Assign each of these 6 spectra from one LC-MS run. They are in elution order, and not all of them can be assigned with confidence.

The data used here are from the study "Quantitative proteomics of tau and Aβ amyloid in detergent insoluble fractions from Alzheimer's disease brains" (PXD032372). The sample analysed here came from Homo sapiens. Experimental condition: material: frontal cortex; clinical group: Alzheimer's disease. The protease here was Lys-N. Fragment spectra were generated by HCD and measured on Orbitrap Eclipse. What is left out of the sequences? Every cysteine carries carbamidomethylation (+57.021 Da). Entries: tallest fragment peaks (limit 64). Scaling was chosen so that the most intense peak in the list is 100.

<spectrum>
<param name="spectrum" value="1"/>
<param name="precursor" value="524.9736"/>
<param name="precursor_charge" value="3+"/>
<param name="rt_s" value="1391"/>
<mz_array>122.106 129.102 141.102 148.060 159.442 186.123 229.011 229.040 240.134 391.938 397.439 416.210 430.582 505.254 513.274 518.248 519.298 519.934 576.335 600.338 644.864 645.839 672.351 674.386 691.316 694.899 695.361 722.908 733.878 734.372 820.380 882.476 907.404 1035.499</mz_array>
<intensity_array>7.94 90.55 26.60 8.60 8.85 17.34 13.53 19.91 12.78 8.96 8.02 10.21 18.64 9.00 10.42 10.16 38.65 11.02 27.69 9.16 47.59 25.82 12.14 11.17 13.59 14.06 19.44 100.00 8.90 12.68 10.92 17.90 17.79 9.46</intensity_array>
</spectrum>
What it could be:
* KGVHLRPVNQTARP | 0.90
Peaks accounted for:
ion	m/z
y8	882.476
y10 2+ +LR	576.335
y11 2+ +H	644.864
y13 2+ +GV	722.908
b2 +KG	186.123
precursor-NH3 3+	519.298

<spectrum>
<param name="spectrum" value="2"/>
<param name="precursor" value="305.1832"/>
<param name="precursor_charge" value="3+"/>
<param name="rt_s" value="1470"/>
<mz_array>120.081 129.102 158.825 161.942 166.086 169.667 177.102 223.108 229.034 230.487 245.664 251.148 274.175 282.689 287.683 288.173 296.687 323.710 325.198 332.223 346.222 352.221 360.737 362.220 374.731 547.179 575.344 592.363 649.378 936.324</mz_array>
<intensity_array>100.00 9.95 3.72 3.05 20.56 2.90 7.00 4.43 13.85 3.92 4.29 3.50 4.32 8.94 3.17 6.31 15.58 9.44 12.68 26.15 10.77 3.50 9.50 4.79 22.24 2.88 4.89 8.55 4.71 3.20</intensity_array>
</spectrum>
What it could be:
* KRIHGVGF | 0.90
Peaks accounted for:
ion	m/z
y1 +F	166.086
y2 +G	223.108
b5	592.363
b5 2+	296.687
b6 2+ +V	346.222
b7 2+ +G	374.731
b5-NH3	575.344
b5-H2O 2+	287.683
b5-NH3 2+	288.173
IH internal	251.148
Imm-F	120.081

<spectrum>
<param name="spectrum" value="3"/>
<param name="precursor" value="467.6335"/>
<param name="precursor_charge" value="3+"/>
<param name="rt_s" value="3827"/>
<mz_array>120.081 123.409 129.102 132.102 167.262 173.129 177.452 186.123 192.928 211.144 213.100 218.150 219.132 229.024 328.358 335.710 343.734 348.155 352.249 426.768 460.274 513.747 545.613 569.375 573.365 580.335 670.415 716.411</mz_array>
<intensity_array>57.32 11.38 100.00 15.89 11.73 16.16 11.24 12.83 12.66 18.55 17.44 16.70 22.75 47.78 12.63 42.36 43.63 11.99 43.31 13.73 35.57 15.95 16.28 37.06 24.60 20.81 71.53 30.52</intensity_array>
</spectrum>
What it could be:
* KIKTLFPLIEAK | 0.90
Peaks accounted for:
ion	m/z
y2 +AK	218.150
y4 +IE	460.274
y5 +L	573.365
y6 +P	670.415
y6 2+	335.710
y1-H2O	129.102
Imm-F	120.081

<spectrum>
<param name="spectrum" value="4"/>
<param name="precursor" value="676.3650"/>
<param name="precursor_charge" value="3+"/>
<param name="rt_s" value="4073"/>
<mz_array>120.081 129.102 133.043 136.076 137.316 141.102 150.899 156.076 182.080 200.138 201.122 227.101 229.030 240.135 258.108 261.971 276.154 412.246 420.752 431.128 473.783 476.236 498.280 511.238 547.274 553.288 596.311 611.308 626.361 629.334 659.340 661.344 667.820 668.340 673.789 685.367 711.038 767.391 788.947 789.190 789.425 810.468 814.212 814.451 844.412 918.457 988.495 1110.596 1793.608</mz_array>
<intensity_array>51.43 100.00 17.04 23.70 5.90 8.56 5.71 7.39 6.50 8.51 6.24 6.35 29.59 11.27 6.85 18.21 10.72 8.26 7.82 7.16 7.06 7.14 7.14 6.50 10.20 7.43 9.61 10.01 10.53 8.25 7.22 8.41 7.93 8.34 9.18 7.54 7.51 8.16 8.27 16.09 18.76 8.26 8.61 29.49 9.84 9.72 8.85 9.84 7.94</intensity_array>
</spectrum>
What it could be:
* KLQQQLTQAAQELAAEKE | 0.90
Peaks accounted for:
ion	m/z
y2 +KE	276.154
y4 +AE	476.236
y5 +A	547.274
y9	988.495
y15 3+	553.288
b5	626.361
b7 2+ +LT	420.752

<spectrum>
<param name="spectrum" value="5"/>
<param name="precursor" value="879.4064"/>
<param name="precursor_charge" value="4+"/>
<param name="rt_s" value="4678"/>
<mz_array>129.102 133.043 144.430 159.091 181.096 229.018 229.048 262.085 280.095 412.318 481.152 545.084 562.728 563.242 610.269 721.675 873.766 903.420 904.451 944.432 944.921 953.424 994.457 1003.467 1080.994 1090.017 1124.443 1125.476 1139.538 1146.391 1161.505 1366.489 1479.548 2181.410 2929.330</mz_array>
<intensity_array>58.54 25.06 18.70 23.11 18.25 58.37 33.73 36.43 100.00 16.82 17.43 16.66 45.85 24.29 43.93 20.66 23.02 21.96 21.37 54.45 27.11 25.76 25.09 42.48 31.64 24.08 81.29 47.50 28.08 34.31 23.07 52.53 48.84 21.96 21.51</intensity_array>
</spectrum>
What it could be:
* KSAVQGPPERDLCGCYSVSSVLPGCAEPWNHG | 0.60
Peaks accounted for:
ion	m/z
y5	610.269
y10	1124.443
y10 2+	562.728
b17 2+	953.424
b20 2+ +VSS	1090.017
b21 2+ +V	1139.538
b17-H2O 2+	944.432
b17-NH3 2+	944.921
b18-NH3 2+	994.457
b20-H2O 2+	1080.994
Imm-C(cam)	133.043
Imm-W	159.091

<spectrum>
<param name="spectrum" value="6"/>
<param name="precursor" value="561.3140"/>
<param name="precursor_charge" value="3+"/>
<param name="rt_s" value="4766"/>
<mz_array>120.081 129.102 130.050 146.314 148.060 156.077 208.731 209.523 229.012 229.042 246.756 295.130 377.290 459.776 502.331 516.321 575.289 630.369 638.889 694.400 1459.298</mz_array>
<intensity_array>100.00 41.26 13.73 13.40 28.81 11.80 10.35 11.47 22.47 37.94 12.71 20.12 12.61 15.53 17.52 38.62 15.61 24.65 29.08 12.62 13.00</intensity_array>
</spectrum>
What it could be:
* KGAPRLPPTLLDQFE | 0.90
Peaks accounted for:
ion	m/z
y1 +E	148.060
y2 +F	295.130
b9 2+	459.776
b10 2+ +L	516.321
b12 2+ +LD	630.369
b13 2+ +Q	694.400
y1-H2O	130.050
b3-H2O 2+	120.081